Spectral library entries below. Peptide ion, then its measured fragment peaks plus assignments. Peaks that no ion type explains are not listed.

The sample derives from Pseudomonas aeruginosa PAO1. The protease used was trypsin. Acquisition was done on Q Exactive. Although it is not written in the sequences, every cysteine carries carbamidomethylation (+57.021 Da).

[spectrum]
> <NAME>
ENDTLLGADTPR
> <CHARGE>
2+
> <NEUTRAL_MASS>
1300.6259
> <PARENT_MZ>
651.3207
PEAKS
102.055 Th, 73 "a1"
175.119 Th, 244 "y1"
226.083 Th, 155 "b2-H2O"
242.149 Th, 82 "internal LGA"
244.093 Th, 85 "b2"
255.145 Th, 73 "y2-NH3"
272.171 Th, 69 "y2"
341.107 Th, 129 "b3-H2O"
373.219 Th, 177 "y3"
442.156 Th, 306 "b4-H2O"
460.166 Th, 67 "b4"
555.243 Th, 91 "b5-H2O"
559.284 Th, 88 "y5"
616.305 Th, 999 "y6"
729.388 Th, 776 "y7"
842.479 Th, 218 "y8"
943.523 Th, 172 "y9"
Chance of being right: 99%

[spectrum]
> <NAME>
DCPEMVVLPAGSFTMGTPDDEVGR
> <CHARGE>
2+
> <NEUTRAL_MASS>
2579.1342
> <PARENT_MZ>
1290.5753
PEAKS
227.102 Th, 29 "internal PE"
232.139 Th, 16 "y2"
276.065 Th, 17 "b2"
358.143 Th, 111 "internal PEM"
457.211 Th, 73 "internal PEMV"
460.248 Th, 73 "y4"
502.156 Th, 100 "b4"
518.176 Th, 21 "internal CPEM"
556.279 Th, 75 "internal PEMVV"
575.278 Th, 77 "y5"
633.201 Th, 107 "b5"
669.364 Th, 20 "internal PEMVVL"
714.266 Th, 18 "b6-H2O"
732.267 Th, 211 "b6"
787.358 Th, 112 "y7"
803.343 Th, 27 "a7"
818.868 Th, 18 "y16++"
831.334 Th, 144 "b7"
944.422 Th, 82 "b8"
945.428 Th, 89 "y9"
1076.470 Th, 31 "y10"
1177.503 Th, 23 "y11"
1468.629 Th, 72 "y14"
1539.649 Th, 30 "y15"
1618.723 Th, 30 "y16-H2O"
1636.727 Th, 999 "y16"
1749.799 Th, 185 "y17"
1848.867 Th, 167 "y18"
1947.964 Th, 49 "y19"
Chance of being right: 99%